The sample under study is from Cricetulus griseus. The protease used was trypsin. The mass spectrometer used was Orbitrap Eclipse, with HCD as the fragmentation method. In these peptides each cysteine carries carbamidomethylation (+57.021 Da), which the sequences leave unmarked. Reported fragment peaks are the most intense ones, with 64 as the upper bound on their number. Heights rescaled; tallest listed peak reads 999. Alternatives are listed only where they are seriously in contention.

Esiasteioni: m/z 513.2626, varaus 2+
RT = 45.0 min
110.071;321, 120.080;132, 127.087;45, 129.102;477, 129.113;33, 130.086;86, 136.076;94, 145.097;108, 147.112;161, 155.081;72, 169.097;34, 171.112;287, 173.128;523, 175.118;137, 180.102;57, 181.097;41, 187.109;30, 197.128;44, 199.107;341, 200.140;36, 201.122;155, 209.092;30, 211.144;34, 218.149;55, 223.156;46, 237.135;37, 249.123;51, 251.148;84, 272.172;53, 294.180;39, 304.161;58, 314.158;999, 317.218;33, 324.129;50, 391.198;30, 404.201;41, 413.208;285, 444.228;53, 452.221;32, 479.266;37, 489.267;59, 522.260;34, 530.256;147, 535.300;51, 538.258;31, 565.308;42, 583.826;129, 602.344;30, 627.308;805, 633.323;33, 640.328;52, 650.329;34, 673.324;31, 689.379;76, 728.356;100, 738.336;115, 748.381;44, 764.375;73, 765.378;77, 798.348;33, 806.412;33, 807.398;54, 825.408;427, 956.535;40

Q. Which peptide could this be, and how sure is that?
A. SLPTPPEER
Conf.: 0.99

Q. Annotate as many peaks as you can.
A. y5^2+ 314.158 | y5 627.308 | a2 173.128 | y7 825.408 | internal PT 199.107 | internal PT-CO 171.112 | y7^2+ 413.208 | b2 201.122 | y4 530.256 | y1 175.118 | y6 728.356 | y2 304.161 | y7-H2O 807.398 | y7-H2O^2+ 404.201 | internal PT-H2O 181.097 | internal LP 211.144 | Imm-R 129.113

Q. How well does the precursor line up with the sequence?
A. Calculated m/z 513.2667 implies an error of -8.1 ppm.

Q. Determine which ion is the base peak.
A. The m/z 314.158 peak is y5^2+, meaning the last 5 residues (PPEER), charge 2+.

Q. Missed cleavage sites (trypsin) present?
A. It has none.